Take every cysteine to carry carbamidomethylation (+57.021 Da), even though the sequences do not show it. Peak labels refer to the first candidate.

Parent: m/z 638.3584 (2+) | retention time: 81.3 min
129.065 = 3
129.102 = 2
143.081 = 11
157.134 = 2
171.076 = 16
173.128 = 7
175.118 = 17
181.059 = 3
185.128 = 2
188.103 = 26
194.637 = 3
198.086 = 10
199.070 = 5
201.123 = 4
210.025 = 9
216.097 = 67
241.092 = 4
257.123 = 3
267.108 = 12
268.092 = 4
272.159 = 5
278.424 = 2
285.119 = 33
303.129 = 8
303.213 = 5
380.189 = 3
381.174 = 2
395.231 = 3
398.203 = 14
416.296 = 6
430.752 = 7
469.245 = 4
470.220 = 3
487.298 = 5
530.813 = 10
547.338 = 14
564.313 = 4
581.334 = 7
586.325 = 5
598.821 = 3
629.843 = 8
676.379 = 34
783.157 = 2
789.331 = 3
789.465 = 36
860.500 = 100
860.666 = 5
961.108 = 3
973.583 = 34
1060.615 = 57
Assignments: [(175.12, "y1+"), (303.21, "y2+"), (416.30, "y3+"), (547.34, "y4+"), (676.38, "y5+"), (789.47, "y6+"), (395.23, "y6++"), (860.50, "y7+"), (430.75, "y7++"), (973.58, "y8+"), (487.30, "y8++"), (1060.62, "y9+"), (530.81, "y9++"), (581.33, "y10++"), (216.10, "b2+"), (303.13, "b3+"), (198.09, "b2-H2O+"), (199.07, "b2-NH3+"), (285.12, "b3-H2O+"), (398.20, "b4-H2O+"), (470.22, "b5-NH3+"), (188.10, "a2+"), (629.84, "precursor-NH3++"), (157.13, "internal IA-CO"), (173.13, "internal SI-CO"), (185.13, "internal IA"), (201.12, "internal SI"), (272.16, "internal SIA")]
Top candidate: NTSIAIEMIKR (99%)
Monoisotopic mass: 1274.7017 Da
Matched intensity: 83%
Observed mass: 1274.702 Da
Stretches of unproven order: none

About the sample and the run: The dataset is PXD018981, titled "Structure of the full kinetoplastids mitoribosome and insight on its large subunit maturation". The study covers Leishmania tarentolae and Trypanosoma cruzi cruzi. Proteins precipitated in cold ammonium acetate/methanol, digested with trypsin, analysed by nanoLC-MS/MS on a Q Exactive Plus with EASY-nanoLC 1000, label-free. Protease for the digest: trypsin.